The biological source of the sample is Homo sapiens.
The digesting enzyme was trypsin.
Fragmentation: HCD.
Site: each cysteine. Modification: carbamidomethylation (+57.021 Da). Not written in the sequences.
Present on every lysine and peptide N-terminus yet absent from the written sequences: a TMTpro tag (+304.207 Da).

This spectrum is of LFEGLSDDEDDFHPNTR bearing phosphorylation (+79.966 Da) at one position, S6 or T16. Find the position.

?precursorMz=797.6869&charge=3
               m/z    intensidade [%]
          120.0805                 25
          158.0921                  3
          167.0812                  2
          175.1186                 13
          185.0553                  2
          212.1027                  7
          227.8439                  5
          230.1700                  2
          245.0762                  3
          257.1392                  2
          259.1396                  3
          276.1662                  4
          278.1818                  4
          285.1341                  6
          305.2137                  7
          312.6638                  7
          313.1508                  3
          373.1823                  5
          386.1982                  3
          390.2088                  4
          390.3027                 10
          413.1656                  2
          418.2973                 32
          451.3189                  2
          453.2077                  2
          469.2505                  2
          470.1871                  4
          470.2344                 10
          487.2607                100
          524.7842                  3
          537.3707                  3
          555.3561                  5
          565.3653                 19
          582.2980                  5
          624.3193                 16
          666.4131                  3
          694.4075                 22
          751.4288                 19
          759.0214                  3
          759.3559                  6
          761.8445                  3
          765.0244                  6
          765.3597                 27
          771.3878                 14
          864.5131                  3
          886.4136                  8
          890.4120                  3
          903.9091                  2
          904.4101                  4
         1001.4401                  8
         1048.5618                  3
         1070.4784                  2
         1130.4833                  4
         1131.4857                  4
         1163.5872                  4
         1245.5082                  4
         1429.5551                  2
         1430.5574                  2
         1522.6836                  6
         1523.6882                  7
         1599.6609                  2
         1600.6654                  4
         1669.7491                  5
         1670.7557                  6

A modification at S6 accounts for y4+ at 487.2607, y5+ at 624.3193 and y6+ at 771.3878, whereas one at T16 does not. The modification sits at S6, so the peptide is LFEGLS[Phospho]DDEDDFHPNTR.

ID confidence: 99%
Assignments: 175.1186 (y1+), 276.1662 (y2+), 390.2088 (y3+), 487.2607 (y4+), 624.3193 (y5+), 312.6638 (y5++), 771.3878 (y6+), 386.1982 (y6++), 886.4136 (y7+), 1001.4401 (y8+), 1130.4833 (y9+), 1245.5082 (y10+), 418.2973 (b1+), 565.3653 (b2+), 694.4075 (b3+), 751.4288 (b4+), 864.5131 (b5+), 158.0921 (y1-NH3+), 259.1396 (y2-NH3+), 373.1823 (y3-NH3+), 469.2505 (y4-H2O+), 470.2344 (y4-NH3+), 1429.5551 (y12-H3PO4+), 1599.6609 (y14-H3PO4+), 1048.5618 (b7-H3PO4+), 1163.5872 (b8-H3PO4+), 1522.6836 (b11-H3PO4+), 1669.7491 (b12-H3PO4+), 903.9091 (b13-H3PO4++), 390.3027 (a1+), 537.3707 (a2+), 666.4131 (a3+), 765.0244 (prec-H3PO4+++), 212.1027 (int. PN), 245.0762 (int. DE), 257.1392 (int. FH-CO), 285.1341 (int. FH), 313.1508 (int. PNT), 120.0805 (F immonium), 305.2137 (tag ion), 904.4101 (b13-H3PO4++ M+1), 1131.4857 (y9+ M+1), 1430.5574 (y12-H3PO4+ M+1), 1523.6882 (b11-H3PO4+ M+1), 1600.6654 (y14-H3PO4+ M+1), 1670.7557 (b12-H3PO4+ M+1)